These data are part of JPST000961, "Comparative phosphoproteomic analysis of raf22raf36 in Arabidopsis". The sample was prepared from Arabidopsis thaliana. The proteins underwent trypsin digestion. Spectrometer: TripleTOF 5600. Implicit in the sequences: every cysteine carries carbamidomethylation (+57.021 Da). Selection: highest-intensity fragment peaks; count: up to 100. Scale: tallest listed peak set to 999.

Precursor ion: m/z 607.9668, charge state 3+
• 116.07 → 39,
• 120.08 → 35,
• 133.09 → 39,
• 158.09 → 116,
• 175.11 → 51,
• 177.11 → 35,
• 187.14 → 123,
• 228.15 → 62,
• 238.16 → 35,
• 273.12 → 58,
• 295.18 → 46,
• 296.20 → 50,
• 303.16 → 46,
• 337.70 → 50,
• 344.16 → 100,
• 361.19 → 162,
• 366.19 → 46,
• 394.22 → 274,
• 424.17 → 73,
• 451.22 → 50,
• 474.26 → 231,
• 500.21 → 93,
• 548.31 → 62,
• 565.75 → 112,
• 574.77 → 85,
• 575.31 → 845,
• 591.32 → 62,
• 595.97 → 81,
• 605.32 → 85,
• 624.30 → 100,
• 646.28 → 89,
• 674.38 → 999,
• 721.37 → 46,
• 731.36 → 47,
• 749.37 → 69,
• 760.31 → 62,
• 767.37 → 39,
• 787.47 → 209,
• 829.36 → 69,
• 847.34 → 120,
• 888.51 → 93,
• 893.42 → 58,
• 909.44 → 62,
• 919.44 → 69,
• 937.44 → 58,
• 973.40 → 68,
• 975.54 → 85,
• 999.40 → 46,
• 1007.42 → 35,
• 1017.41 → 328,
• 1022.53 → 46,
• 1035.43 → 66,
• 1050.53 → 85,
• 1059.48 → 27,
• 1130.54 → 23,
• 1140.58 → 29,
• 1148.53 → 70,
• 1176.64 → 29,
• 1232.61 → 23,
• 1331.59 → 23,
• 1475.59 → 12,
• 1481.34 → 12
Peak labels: 158.09 y1-NH3 | 228.15 b2 | 273.12 y2-NH3 | 303.16 b7-H3PO4++ | 337.70 y6++ | 344.16 y3-NH3 | 361.19 y3 | 394.22 b4-H3PO4 | 424.17 b9++ | 474.26 y4 | 565.75 b12-H2O++ | 574.77 b12++ | 575.31 y5 | 605.32 b7-H3PO4 | 624.30 b13++ | 674.38 y6 | 731.36 b15++ | 749.37 b9-H3PO4 | 760.31 b8 | 787.47 y7 | 847.34 b9 | 888.51 y8 | 937.44 b11-H3PO4 | 975.54 y9 | 1017.41 b11-H2O | 1035.43 b11 | 1050.53 b12-H3PO4 | 1148.53 b12 | 1176.64 y12 | 1331.59 b14-NH3
Sequence: RAPS[Phospho]PGGGSSTIVTLADR
Chance of being right: 0.99
Mods: phosphorylation on S4
Elemental formula: C72H125N24O29P
Share of listed intensity explained: 75%
Bonds covered: 10 of 17
Observed mass: 1820.879 Da
Residues whose order the peaks leave open: R1-A2, P3-G6, A16-R18